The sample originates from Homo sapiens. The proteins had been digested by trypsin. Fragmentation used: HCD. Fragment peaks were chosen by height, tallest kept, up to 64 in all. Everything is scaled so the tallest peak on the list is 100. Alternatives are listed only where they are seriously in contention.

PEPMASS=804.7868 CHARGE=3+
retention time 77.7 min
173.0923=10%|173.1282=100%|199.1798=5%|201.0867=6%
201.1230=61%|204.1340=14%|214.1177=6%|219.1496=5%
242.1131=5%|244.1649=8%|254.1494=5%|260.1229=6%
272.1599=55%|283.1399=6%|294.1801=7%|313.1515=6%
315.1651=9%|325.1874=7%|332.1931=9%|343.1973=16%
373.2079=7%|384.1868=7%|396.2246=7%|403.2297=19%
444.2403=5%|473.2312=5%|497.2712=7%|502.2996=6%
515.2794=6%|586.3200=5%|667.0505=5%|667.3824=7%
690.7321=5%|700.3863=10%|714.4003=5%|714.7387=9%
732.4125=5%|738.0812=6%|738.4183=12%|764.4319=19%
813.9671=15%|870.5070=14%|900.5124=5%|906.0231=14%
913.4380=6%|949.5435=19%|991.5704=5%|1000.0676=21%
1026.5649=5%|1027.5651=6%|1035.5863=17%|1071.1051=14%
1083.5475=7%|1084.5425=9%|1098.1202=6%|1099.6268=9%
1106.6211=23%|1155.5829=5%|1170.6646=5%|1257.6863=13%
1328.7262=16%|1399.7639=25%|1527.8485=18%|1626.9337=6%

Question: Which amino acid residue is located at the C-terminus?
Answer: Lysine, K.

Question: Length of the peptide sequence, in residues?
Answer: It has 25 residues.

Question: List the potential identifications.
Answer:
1. SIAAATSALVKAASAAQRELVAQGK (confident, 99%)

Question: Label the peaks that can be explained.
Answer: {"internal AT": 173.09, "a2": 173.13, "b2": 201.12, "y2": 204.13, "internal AAA": 214.12, "internal ATS-H2O": 242.11, "a3": 244.16, "b3-H2O": 254.15, "internal ATS": 260.12, "b3": 272.16, "y3-NH3": 315.17, "b4-H2O": 325.19, "y3": 332.19, "b4": 343.20, "internal TSAL": 373.21, "b5-H2O": 396.22, "y4": 403.23, "b6-H2O": 497.27, "y5": 502.30, "b6": 515.28, "y14(2+)": 700.39, "y22(3+)": 714.40, "y22(3+) iso1": 714.74, "y23(3+)": 738.08, "y23(3+) iso1": 738.42, "y15(2+)": 764.43, "y16(2+)": 813.97, "y17(2+)": 870.51, "y18(2+)": 906.02, "y19(2+)": 949.54, "y20(2+)": 1000.07, "y21(2+)": 1035.59, "y22(2+)": 1071.11, "y10": 1099.63, "y23(2+)": 1106.62, "y11": 1170.66, "y12": 1257.69, "y13": 1328.73, "y14": 1399.76, "y15": 1527.85, "y16": 1626.93}